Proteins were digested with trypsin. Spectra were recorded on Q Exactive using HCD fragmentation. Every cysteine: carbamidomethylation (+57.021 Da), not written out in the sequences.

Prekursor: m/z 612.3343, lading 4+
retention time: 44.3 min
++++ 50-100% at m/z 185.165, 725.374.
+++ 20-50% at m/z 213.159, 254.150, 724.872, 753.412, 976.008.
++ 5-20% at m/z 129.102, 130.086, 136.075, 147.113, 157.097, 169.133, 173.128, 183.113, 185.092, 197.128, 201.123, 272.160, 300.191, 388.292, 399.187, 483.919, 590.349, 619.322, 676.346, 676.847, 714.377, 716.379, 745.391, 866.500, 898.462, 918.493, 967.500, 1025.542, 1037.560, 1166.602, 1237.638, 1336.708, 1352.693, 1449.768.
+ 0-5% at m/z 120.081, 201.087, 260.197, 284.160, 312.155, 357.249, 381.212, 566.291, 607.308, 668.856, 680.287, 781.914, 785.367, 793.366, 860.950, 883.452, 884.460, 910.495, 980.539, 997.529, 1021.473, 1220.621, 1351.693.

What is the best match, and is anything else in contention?
VLSPVDSGNKLVAEGNLYSDKIK, 99%

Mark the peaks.
129.102,y1-18
130.086,y1-17
136.075,imm. Y
147.113,y1
157.097,internal SP-28
169.133,internal PV-28
185.092,internal SP
185.165,a2
197.128,internal PV
201.087,internal AE
213.159,b2
260.197,y2
284.160,internal SPV
300.191,b3
312.155,internal PVD
388.292,y3
399.187,internal SPVD
590.349,y5
619.322,y11^2
668.856,y12^2
716.379,y20^3
725.374,b15-17^2
745.391,y21^3
753.412,y6
781.914,b16-18^2
866.500,y7
918.493,y17^2
967.500,y18-17^2
976.008,y18^2
980.539,y8
997.529,b10
1025.542,y19^2
1037.560,y9
1166.602,y10
1220.621,y11-17
1237.638,y11
1336.708,y12
Likely interfering peptide: LSALPPEGGKPYLESFK/3 at m/z 611.66, with b2 201.123, b3 272.160, y3 381.212, y7 883.452, y12 1351.693